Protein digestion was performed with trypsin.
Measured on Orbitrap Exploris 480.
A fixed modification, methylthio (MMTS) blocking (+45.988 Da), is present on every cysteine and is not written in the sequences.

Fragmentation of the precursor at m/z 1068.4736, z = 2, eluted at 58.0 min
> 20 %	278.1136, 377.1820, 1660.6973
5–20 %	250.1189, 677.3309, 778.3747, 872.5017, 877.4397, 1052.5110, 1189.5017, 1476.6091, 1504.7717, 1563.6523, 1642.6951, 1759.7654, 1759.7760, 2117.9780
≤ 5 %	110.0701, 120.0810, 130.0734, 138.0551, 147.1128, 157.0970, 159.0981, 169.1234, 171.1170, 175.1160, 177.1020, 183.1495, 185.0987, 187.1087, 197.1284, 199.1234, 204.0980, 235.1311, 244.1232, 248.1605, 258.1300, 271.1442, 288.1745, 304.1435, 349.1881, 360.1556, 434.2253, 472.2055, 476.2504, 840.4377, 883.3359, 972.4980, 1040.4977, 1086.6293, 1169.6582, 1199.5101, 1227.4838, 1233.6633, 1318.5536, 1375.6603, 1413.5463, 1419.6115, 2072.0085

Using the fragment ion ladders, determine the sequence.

Neutral precursor mass: 2134.933 Da, from m/z 1068.4736 at charge 2+.

y ladder (C-terminus first), start = water + proton (19.018):
y1 147.1128: +128.0950 = K
y2 248.1605: +101.0477 = T
y ion 434.2253: +186.0648 = perhaps W, or A + D, or E + G (order unknown)
y ion 677.3309: +243.1056 = perhaps D + K, or G + W (order unknown)
y ion 778.3747: +101.0438 = T
y ion 877.4397: +99.0650 = V
y ion 1040.4977: +163.0580 = Y
y ion 1189.5017: +149.0040 = C(+45.99)
y ion 1318.5536: +129.0519 = E
y ion 1476.6091: +158.0555 = perhaps A + S, or G + T (order unknown)
y ion 1563.6523: +87.0432 = S
y ion 1660.6973: +97.0450 = P
Delta mass, final y ion to intact peptide (MH+): 475.24 = residues not identified by this step

b series, N-terminal end first, starting from the mass of a proton (1.007):
b2 278.1136: +277.1063 = perhaps C(+45.99) + K, or N + Y (order unknown)
b3 377.1820: +99.0684 = V
b4 476.2504: +99.0684 = V
b ion 1759.7654: +1283.5150 = residues not identified by this step
Last b ion to whole peptide (MH+, less water): 358.16 = residues not identified by this step

Joining the ladders at b 1759.7654 and y 434.2253: 57.04 = G
Joining the ladders at b 1759.7654 and y 248.1605: 129.02 = E

Combined: <gap 277.1063>VVPS<gap 158.0555>ECYVT<gap 243.1056>GETK. These steps give only the mass of each gap.

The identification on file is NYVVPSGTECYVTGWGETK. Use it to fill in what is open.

NY accounts for the 277.1063 gap (calc. 277.106).
GT accounts for the 158.0555 gap (calc. 158.069).
GW accounts for the 243.1056 gap (calc. 243.101).
The peptide's calculated mass is 2134.934 Da.

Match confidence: 99%
Matched peaks:
y1: 147.1128
y2: 248.1605
y4: 434.2253
y6: 677.3309
y7: 778.3747
y8: 877.4397
y9: 1040.4977
y10: 1189.5017
y11: 1318.5536
y13: 1476.6091
y14: 1563.6523
y15: 1660.6973
b2: 278.1136
b3: 377.1820
b4: 476.2504
b16: 1759.7654
y15-H2O: 1642.6951
b3-NH3: 360.1556
a2: 250.1189
a3: 349.1881
internal VP: 197.1284
internal PSGTE: 472.2055